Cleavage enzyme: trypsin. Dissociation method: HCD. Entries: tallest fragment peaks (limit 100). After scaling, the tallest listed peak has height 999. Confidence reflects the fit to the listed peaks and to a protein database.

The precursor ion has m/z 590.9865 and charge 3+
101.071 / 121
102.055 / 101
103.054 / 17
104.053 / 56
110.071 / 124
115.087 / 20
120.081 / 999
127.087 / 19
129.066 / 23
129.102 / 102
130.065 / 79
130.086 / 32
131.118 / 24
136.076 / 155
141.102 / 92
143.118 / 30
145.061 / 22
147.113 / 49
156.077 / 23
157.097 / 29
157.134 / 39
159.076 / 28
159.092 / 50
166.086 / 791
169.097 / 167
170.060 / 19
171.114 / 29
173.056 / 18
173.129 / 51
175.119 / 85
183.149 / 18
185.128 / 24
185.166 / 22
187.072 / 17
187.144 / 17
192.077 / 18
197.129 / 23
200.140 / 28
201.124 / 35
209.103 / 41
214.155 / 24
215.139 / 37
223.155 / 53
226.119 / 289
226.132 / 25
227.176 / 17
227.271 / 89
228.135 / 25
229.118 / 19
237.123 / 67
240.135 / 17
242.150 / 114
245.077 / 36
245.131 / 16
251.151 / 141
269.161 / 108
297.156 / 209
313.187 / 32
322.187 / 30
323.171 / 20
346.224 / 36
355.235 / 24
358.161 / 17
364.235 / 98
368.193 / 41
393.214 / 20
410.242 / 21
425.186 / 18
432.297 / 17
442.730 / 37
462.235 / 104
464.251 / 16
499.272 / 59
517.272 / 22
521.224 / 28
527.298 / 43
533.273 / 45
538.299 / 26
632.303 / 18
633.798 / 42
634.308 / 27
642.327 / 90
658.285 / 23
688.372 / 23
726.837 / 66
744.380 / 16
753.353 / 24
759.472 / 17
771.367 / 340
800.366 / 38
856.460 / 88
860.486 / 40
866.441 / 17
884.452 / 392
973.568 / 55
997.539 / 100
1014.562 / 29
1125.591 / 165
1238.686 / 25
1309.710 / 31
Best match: HLIYDEILQLAPAGAF
Assignment confidence: near certain
PTMs: none | Molecular formula: C84H127N19O23 | Intensity explained: 74% | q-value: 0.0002 | Neutral mass: 1769.938 Da | Stretches of unproven order: H1-L2, P12-G14
Assignments: 101.071 (immonium Q), 102.055 (immonium E), 110.071 (immonium H), 120.081 (immonium F), 129.066 (int AG), 136.076 (immonium Y), 141.102 (int AP-CO), 157.134 (int LA-CO), 166.086 (y1), 169.097 (int AP), 185.128 (int LA), 214.155 (int LQ-CO), 223.155 (a2), 226.119 (int PAG), 227.176 (int LI), 237.123 (y2), 240.135 (int APA), 242.150 (int LQ), 245.077 (int DE), 251.151 (b2), 297.156 (int APAG), 313.187 (int QLA), 346.224 (b3-H2O), 355.235 (int ILQ), 358.161 (int DEI), 364.235 (b3), 410.242 (int QLAP), 442.730 (b7++), 462.235 (y5), 499.272 (b8++), 521.224 (int IYDE), 527.298 (b4), 533.273 (y6), 642.327 (b5), 753.353 (b6-H2O), 771.367 (b6), 856.460 (a7), 866.441 (b7-H2O), 884.452 (b7), 997.539 (b8), 1125.591 (b9), 1238.686 (b10), 1309.710 (b11)